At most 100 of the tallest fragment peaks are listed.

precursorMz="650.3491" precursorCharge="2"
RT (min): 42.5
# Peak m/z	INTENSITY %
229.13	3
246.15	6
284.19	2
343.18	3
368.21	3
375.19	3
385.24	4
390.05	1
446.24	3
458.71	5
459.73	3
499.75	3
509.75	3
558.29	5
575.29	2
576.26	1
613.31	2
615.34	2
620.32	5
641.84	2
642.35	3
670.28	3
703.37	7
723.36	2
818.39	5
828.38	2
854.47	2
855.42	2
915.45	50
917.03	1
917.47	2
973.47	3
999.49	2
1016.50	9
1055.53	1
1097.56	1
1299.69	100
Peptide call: GLLTGKYFTDGK, 60%; alternatively another sequence or form, 40%
Peaks accounted for: 1299.69: parent; 915.45: y8; 1016.50: y9; 385.24: b4; 499.75: y9-H2O++; 642.35: parent-NH3++ iso1; 641.84: parent-NH3++; 284.19: b3; 999.49: y9-NH3

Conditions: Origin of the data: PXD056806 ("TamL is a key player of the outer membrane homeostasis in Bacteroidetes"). Organism: Flavobacterium johnsoniae. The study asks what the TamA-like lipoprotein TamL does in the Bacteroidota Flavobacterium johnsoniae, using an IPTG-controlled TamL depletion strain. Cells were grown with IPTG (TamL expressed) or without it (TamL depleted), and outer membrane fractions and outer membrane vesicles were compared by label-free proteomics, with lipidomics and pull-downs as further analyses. Sample details: medium: CYE medium. The proteins underwent trypsin digestion. Tandem mass spectra were obtained on timsTOF Pro.